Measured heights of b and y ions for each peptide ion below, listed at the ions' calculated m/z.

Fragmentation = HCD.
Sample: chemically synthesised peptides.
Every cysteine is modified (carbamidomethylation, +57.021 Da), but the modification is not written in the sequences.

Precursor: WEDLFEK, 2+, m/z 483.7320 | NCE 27
147.113 19 y1
276.155 16 y2
316.129 13 b2
423.224 22 y3
431.156 4 b3
536.308 22 y4
651.335 82 y5
780.377 100 y6

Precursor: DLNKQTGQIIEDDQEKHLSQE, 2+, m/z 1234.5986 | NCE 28
229.118 7 b2
276.119 3 y2
343.161 14 b3
363.151 4 y3
471.256 16 b4
476.235 4 y4
599.315 35 b5
613.294 62 y5
700.362 26 b6
741.389 34 y6
757.384 8 b7
870.432 8 y7
885.442 15 b8
996.985 18 b17++
998.527 46 b9
999.474 16 y17++
1053.527 100 b18++
1063.522 25 y18++
1097.043 44 b19++
1111.611 23 b10
1113.517 31 y9
1120.543 28 y19++
1161.072 57 b20++
1177.085 45 y20++
1228.544 19 y10
1240.653 12 b11
1355.680 13 b12
1357.587 14 y11
1470.671 14 y12

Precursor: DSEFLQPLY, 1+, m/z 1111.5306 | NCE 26
182.081 1 y1
203.066 4 b2
295.165 16 y2
332.109 45 b3
392.218 100 y3
479.177 92 b4
520.277 32 y4
592.261 84 b5
633.361 2 y5
720.320 44 b6
780.429 2 y6
817.373 5 b7
930.457 8 b8

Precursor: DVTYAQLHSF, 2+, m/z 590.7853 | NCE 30
166.086 6 y1
215.103 79 b2
253.118 10 y2
316.150 33 b3
390.177 60 y3
433.214 8 y7++
483.738 10 y8++
503.261 21 y4
631.320 22 y5
702.357 100 y6
865.420 55 y7
966.468 80 y8

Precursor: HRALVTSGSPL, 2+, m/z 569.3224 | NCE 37
132.102 16 y1
229.155 100 y2
289.182 2 b5++
294.167 4 b2
316.187 3 y3
339.706 3 b6++
383.222 1 b7++
411.733 4 b8++
455.249 2 b9++
478.288 5 b4
577.357 9 b5
678.405 3 b6
765.437 3 b7
822.458 13 b8
909.490 20 b9

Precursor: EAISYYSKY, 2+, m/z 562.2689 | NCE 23
182.081 18 y1
201.087 33 b2
310.176 12 y2
314.171 10 b3
362.171 2 y5++
397.208 27 y3
401.203 3 b4
405.687 8 y6++
462.229 16 y7++
560.271 60 y4
564.266 1 b5
723.335 39 y5
727.330 2 b6
810.367 100 y6
814.362 1 b7
923.451 28 y7
942.457 2 b8
994.488 3 y8

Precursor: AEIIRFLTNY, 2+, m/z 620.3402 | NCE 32
182.081 49 y1
201.087 100 b2
292.182 1 b5++
296.124 34 y2
314.171 28 b3
365.716 2 b6++
397.172 12 y3
427.255 2 b4
472.782 2 b8++
583.356 25 b5
730.425 18 b6
813.425 23 y6
843.509 40 b7
926.509 50 y7
944.556 32 b8
1039.594 38 y8
1058.599 29 b9
1168.636 1 y9

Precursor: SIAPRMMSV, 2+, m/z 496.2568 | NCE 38
118.086 13 y1
201.123 45 b2
205.118 12 y2
272.160 2 b3
525.314 4 b5
623.300 9 y5
720.353 67 y6
787.395 3 b7
791.390 100 y7
874.427 1 b8

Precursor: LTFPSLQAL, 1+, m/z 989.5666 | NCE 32
132.102 8 y1
203.139 3 y2
215.139 4 b2
331.198 16 y3
362.207 5 b3
444.282 6 y4
459.260 5 b4
546.292 6 b5
628.366 100 y6
659.376 9 b6
775.435 33 y7
787.435 7 b7
858.472 6 b8

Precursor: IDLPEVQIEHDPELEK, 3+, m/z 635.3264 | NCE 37
147.113 20 y1
229.118 79 b2
276.155 16 y2
342.202 4 b3
389.239 21 y3
434.214 5 y7++
439.255 2 b4
498.735 1 y8++
518.282 4 y4
555.277 3 y9++
615.335 100 y5
619.307 22 y10++
645.322 1 b11++
668.841 12 y11++
730.362 14 y6
733.362 5 y12++
781.888 17 y13++
838.430 1 y14++
867.421 18 y7
879.433 1 b15++
996.463 15 y8
1109.547 17 y9
1237.606 7 y10
1336.674 5 y11
1465.717 2 y12

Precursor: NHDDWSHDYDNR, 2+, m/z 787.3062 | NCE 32
175.119 13 y1
252.109 66 b2
289.162 100 y2
367.136 15 b3
404.189 7 y3
482.163 27 b4
567.252 34 y4
682.279 24 y5
730.285 33 y11++
819.338 24 y6
906.370 50 y7
1092.449 41 y8
1207.476 32 y9
1285.450 12 b10
1322.503 50 y10

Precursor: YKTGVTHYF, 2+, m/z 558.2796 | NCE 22
166.086 24 y1
292.166 45 b2
329.150 12 y2
394.208 7 b7++
466.208 7 y3
475.740 100 b8++
476.748 13 y8++
567.256 9 y4
666.325 2 y5
723.346 15 y6
787.410 16 b7
824.394 82 y7
950.473 13 b8
952.489 3 y8

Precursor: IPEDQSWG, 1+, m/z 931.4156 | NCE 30
211.144 30 b2
262.119 14 y2
340.187 26 b3
349.151 12 y3
455.214 52 b4
477.209 12 y4
583.272 67 b5
592.236 5 y5
670.304 57 b6
818.332 100 y7
856.384 16 b7